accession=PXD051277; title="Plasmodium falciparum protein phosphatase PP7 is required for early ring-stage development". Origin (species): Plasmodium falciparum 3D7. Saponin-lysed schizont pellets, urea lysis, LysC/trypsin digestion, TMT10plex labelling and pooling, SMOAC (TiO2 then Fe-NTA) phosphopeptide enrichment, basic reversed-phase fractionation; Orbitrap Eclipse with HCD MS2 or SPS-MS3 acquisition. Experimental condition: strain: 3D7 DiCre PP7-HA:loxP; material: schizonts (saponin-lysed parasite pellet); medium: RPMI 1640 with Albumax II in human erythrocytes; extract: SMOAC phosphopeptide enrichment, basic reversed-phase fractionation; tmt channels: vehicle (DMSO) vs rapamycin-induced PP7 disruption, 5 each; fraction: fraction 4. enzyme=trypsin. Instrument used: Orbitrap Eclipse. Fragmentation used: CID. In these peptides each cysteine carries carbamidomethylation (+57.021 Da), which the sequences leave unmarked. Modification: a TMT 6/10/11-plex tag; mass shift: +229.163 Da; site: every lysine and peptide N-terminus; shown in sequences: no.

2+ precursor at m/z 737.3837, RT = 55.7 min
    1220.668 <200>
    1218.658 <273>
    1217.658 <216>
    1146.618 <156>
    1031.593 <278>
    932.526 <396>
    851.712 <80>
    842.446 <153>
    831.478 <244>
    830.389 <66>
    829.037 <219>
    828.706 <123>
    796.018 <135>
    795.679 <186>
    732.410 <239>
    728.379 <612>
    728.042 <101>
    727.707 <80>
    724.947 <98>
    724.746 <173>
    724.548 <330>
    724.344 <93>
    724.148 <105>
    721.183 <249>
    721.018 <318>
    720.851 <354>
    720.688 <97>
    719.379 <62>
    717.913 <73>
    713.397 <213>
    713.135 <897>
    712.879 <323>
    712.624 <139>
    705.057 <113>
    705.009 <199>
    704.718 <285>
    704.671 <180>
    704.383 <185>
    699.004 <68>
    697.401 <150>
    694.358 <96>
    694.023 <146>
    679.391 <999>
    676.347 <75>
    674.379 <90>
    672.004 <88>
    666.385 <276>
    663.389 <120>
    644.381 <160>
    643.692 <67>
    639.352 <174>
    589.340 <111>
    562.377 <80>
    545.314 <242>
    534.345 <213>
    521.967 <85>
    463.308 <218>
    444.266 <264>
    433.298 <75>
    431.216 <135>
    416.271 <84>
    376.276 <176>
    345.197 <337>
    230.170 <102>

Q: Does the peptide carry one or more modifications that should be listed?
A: Yes, as follows: phosphorylation on S5.

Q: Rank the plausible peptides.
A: DVTVS[Phospho]ETGK
Confidence: confident

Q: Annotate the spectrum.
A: 230.170 [tag ion], 345.197 [b1], 376.276 [y1], 416.271 [a2], 433.298 [y2], 444.266 [b2], 534.345 [y3], 545.314 [b3], 644.381 [b4], 663.389 [y4], 713.397 [b5-H3PO4], 728.379 [parent-H2O++], 732.410 [y5-H3PO4], 830.389 [y5], 831.478 [y6-H3PO4], 842.446 [b6-H3PO4], 932.526 [y7-H3PO4], 1031.593 [y8-H3PO4]

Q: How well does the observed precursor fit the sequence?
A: Error in ppm: -0.1 (calculated m/z 737.3837).